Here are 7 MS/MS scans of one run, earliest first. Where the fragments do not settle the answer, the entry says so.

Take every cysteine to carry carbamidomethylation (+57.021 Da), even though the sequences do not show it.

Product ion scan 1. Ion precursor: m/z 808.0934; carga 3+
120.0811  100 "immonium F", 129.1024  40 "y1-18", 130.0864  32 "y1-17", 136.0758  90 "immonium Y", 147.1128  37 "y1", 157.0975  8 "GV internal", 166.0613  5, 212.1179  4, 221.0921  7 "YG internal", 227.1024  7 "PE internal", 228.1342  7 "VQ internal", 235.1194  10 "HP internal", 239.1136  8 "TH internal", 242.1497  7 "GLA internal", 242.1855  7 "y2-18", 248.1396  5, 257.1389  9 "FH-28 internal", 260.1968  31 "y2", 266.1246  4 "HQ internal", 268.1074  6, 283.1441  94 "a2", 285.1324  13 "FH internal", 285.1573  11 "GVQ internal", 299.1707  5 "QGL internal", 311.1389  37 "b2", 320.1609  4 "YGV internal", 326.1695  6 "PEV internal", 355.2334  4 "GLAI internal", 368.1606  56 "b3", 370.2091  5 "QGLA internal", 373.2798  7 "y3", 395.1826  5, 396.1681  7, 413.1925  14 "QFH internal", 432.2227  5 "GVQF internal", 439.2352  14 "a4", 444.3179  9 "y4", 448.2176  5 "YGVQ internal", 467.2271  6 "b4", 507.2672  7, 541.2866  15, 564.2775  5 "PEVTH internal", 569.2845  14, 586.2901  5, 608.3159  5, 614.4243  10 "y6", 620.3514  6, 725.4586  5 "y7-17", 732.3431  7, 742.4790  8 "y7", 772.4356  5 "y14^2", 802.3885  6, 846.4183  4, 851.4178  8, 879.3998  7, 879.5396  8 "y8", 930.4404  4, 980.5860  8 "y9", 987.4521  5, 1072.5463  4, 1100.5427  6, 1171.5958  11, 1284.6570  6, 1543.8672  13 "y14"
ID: FYGVQFHPEVTHTHQGLAILK [very strong]
Modified residues: none | Chemical formula: C114H168N30O29 | Monoisotopic mass: 2421.2593 Da | Protein: GMP synthase [glutamine-hydrolyzing] (guaA, B4EY59) | Residues whose order the peaks leave open: F1-Y2, Q5-H7, P8-H12, G16-L17

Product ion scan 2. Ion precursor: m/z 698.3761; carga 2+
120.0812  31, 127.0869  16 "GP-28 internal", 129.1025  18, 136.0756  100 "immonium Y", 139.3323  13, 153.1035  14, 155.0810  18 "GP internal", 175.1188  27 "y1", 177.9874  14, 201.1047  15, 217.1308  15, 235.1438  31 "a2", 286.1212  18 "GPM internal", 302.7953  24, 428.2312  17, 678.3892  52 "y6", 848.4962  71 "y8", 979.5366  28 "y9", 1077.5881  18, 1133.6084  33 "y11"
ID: VYGPMGIGALYVR [strong]
Modified residues: none | Chemical formula: C65H102N16O16S | Monoisotopic mass: 1394.7380 Da | Protein: Cysteine desulfurase IscS (iscS, B4EZU8) | Residues whose order the peaks leave open: V1-Y2, G3-P4, G6-I7, G8-V12

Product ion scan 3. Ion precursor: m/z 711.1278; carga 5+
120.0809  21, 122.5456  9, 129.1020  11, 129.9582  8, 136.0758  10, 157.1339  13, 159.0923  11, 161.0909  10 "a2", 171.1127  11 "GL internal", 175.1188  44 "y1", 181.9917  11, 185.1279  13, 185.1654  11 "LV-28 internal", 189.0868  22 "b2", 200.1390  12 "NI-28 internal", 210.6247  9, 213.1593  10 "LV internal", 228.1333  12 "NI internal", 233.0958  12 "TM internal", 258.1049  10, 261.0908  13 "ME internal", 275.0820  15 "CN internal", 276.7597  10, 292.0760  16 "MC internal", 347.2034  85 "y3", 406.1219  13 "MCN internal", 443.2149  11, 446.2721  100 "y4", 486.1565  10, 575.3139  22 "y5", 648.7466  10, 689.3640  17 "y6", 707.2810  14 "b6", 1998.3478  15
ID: STMCNIMEEMGLVVEAHHHEVATAGQNEVATR [weak]

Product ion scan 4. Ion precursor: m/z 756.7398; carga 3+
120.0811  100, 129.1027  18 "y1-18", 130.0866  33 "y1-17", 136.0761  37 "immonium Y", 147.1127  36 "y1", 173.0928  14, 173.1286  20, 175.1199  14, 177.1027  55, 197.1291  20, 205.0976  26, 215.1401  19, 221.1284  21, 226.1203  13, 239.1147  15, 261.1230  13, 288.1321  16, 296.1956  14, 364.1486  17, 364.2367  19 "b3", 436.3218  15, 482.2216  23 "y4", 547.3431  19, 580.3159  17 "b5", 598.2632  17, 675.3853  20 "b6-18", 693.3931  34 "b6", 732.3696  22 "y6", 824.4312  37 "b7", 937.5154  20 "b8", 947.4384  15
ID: LLHESLMLVTALNTHIGYDK [strong]
Modified residues: none | Chemical formula: C102H166N26O30S | Monoisotopic mass: 2267.1984 Da | Protein: Fumarate hydratase class II (fumC, B4EVY7) | Residues whose order the peaks leave open: L1-H3, E4-S5, V9-T14, H15-I16, G17-D19

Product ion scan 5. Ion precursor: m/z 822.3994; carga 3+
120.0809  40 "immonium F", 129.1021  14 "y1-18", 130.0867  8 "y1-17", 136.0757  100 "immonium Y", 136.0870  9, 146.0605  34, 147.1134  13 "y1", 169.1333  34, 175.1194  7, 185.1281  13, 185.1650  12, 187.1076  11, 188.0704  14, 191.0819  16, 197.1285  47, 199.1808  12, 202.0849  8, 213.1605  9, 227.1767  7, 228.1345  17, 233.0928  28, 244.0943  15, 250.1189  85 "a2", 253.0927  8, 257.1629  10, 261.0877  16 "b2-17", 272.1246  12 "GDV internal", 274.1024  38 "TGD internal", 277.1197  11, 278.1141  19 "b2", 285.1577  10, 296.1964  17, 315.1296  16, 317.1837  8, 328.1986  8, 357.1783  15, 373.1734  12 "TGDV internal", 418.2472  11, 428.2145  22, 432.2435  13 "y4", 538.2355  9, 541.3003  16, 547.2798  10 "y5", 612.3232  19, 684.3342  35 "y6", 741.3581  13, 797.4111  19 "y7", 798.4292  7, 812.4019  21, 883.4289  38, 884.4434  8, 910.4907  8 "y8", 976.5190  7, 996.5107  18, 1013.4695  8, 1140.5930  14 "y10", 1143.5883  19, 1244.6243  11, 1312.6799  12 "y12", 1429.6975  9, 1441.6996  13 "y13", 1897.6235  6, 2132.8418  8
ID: NYTGDVLNFETATELLHDEGVK [strong]
Modified residues: none | Chemical formula: C108H165N27O39 | Monoisotopic mass: 2464.1758 Da | Protein: phosphoenolpyruvate--glycerone phosphotransferase (dhaK, B4EW90) | Residues whose order the peaks leave open: N1-Y2, T3-F9, T11-A12, T13-E14, E19-V21
Likely co-fragmented peptide: IADQLIVGGGIANTFIAAEGHSVGR/3 at m/z 822.77, with y1 175.1194, b2 185.1281, b4 428.2145, b5 541.3003, y6 612.3232, y8 812.4019, y11 1143.5883

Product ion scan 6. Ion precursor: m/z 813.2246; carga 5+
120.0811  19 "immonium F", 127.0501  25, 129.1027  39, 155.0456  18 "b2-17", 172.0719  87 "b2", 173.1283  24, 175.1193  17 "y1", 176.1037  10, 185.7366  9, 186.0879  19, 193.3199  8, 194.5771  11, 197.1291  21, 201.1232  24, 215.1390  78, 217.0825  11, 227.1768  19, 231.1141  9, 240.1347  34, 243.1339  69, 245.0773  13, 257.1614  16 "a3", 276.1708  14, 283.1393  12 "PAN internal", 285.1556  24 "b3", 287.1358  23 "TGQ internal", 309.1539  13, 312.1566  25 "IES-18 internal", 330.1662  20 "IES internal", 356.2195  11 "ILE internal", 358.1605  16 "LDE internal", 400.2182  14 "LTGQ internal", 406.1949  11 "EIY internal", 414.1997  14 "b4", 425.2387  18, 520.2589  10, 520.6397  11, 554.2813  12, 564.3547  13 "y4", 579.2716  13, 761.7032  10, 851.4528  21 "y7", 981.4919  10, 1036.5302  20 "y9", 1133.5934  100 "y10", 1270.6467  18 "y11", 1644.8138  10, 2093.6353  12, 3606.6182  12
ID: GNIESILELTGQLDEITFKPANHSALHPGQSAEIYLR [strong]
Modified residues: none | Chemical formula: C180H285N49O58 | Monoisotopic mass: 4061.0858 Da | Protein: Phenylalanine--tRNA ligase beta subunit (pheT, B4ETL1) | Residues whose order the peaks leave open: G1-N2, S5-L26, G29-Q30, S31-E33, I34-L36

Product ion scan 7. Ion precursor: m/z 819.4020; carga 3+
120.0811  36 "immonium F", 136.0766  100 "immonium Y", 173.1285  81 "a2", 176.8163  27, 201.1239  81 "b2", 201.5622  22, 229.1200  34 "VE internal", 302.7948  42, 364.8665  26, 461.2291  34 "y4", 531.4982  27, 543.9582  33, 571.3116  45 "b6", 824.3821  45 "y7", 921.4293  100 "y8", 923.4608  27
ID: SIVEAALLDTMYDLPSFENAEK [weak]

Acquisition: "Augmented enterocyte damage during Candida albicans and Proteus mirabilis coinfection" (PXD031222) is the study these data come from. Species listed for the study: Candida albicans and Proteus mirabilis HI4320. The study asks why coinfection of enterocytes with Candida albicans and Proteus mirabilis causes more host cell damage than either microbe alone. For proteomics, P. mirabilis was grown in plain cell culture medium (KBM) or in Candida-conditioned KBM (CCM) for 5 h. Bacterial pellets (proteome) and supernatants (secretome) were analysed to compare hemolysin HpmA abundance. The protease here was trypsin. Measurements were performed with Q Exactive HF as the instrument.